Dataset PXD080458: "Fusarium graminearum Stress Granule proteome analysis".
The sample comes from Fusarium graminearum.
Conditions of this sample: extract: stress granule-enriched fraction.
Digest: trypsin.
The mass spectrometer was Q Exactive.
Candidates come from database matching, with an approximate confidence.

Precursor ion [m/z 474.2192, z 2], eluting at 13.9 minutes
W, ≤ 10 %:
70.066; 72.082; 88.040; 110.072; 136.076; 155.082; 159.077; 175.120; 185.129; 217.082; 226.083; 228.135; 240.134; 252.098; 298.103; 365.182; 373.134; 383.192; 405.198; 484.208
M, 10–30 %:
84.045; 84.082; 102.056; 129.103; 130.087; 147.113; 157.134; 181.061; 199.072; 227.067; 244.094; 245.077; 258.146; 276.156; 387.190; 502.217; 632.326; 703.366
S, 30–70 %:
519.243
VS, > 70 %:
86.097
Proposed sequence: EDALNEEK
How sure: very high
Modified residues: none
Calculated mass: 946.4244 Da
Error: -0.5 ppm
Explained intensity: 83%
Cleavages seen: 6 of 7
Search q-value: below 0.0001
From protein: Flavin reductase like domain-containing protein (FUG_LOCUS103826, A0A2H3FM11)
Organism: Gibberella zeae
Measured neutral mass: 946.424 Da
Matched peaks: 84.045 -> imm E-H2O, 84.082 -> imm K-NH3, 86.097 -> imm L/I, 88.040 -> imm D, 102.056 -> a1, 129.103 -> y1-H2O, 130.087 -> y1-NH3, 147.113 -> y1, 157.134 -> int. AL-CO, 185.129 -> int. AL, 217.082 -> a2, 226.083 -> int. NE-H2O, 227.067 -> b2-H2O, 228.135 -> int. LN, 244.094 -> int. NE, 245.077 -> b2, 258.146 -> y2-H2O, 276.156 -> y2, 298.103 -> b3-H2O, 373.134 -> int. NEE, 387.190 -> y3-H2O, 405.198 -> y3, 502.217 -> y4-NH3, 519.243 -> y4, 632.326 -> y5, 703.366 -> y6